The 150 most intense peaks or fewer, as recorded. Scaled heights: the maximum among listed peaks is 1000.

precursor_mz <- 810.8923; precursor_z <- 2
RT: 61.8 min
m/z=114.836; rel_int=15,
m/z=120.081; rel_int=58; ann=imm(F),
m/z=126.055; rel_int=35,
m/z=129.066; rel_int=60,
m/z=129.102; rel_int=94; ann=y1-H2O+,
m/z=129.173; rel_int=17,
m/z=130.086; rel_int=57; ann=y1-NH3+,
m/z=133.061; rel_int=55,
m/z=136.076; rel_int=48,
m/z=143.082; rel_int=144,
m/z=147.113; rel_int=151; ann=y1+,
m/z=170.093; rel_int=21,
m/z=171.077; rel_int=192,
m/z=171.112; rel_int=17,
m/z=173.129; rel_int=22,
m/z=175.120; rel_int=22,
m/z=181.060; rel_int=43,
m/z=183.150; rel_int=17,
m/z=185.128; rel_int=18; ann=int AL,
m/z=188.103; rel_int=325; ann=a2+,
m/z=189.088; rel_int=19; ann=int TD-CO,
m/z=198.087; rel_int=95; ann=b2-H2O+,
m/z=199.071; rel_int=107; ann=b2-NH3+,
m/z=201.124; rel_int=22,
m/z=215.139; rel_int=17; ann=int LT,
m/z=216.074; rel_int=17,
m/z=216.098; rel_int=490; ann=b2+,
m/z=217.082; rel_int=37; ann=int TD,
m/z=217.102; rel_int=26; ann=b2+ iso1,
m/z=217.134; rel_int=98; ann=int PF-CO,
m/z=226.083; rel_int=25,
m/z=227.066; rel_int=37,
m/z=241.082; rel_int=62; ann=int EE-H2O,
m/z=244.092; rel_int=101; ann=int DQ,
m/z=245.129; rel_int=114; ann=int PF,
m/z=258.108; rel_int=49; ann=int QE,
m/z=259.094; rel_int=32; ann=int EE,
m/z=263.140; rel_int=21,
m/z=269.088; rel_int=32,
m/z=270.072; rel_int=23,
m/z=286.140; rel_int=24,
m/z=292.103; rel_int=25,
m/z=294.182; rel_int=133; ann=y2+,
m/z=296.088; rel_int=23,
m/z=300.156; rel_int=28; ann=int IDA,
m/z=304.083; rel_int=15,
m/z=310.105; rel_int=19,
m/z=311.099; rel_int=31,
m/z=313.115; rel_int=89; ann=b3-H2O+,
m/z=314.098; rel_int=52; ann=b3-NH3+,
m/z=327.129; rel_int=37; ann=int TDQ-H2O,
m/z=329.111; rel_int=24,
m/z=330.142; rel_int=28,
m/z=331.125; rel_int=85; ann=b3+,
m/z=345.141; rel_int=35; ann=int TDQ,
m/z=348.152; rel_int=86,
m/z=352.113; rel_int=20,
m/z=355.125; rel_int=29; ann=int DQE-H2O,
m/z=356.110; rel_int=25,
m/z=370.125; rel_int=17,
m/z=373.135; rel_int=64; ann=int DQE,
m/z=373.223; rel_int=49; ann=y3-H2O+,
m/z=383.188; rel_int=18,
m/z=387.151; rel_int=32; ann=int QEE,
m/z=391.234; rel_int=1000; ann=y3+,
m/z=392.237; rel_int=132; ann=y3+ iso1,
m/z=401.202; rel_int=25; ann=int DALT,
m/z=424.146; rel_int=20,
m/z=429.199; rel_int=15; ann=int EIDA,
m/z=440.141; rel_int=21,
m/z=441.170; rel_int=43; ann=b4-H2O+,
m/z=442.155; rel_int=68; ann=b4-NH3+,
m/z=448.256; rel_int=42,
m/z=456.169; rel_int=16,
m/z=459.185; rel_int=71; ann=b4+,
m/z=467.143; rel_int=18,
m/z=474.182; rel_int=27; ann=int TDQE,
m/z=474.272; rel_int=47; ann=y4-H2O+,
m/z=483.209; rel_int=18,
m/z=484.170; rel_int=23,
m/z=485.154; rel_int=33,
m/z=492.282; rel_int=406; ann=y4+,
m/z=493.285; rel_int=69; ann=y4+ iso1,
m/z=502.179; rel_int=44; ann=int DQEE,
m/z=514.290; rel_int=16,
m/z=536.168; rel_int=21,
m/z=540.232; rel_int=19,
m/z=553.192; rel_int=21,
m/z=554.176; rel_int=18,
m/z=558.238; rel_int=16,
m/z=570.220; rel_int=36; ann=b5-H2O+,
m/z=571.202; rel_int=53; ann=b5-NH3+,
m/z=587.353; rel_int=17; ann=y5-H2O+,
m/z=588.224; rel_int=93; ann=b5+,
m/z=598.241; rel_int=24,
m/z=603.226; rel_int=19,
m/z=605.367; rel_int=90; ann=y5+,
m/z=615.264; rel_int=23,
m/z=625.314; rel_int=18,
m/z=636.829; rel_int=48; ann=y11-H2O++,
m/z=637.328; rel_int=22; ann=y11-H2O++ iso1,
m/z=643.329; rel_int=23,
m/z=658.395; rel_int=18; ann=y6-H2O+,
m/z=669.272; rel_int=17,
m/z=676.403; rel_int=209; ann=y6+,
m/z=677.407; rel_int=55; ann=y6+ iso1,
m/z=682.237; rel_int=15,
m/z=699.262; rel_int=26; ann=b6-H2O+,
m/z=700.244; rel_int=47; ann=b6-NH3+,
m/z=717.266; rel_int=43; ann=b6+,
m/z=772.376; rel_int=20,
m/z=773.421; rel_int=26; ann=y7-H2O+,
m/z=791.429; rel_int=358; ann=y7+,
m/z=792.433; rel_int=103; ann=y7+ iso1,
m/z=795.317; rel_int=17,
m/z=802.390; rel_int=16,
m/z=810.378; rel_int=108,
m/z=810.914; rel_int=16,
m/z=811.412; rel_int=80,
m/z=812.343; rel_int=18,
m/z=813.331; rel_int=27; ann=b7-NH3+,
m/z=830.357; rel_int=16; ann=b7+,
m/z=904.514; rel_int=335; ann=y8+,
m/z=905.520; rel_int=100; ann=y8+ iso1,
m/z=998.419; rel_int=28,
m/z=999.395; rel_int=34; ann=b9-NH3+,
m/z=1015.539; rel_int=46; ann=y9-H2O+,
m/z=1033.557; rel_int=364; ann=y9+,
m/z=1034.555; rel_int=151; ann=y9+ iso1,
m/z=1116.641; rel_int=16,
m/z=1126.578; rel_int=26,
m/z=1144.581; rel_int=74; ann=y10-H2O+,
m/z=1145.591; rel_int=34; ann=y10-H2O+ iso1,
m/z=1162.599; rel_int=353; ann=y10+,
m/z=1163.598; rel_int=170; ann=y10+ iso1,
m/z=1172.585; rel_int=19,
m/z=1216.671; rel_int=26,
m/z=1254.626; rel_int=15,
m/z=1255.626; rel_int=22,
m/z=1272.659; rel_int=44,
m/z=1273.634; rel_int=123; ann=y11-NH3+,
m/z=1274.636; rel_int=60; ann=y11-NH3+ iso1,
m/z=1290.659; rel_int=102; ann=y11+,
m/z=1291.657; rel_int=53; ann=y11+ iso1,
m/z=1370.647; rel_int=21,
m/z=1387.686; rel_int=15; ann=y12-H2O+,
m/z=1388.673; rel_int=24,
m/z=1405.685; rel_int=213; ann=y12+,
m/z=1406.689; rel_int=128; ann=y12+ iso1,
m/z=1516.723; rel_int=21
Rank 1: NTDQEEIDALTPFK - 99%
Elemental formula: C70H109N17O27; Mass error: +1.3 ppm; Share of listed intensity explained: 79%; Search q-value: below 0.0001; Precursor neutral mass: 1619.770 Da; Order not fixed by the main ion series: N1-T2

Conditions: The sample was prepared from Maribacter sp. MAR_2009_72. Sample conditions: strain: MAR_2009_72 (DSM 29384); material: cells; medium: HaHa_100V with 0.3 g/L casamino acids; treatment: galactose; dose: 2 g/L; time: harvest at OD600 0.25. Digestion was done with trypsin. The measurements used Q Exactive HF as the mass spectrometer and HCD for fragmentation.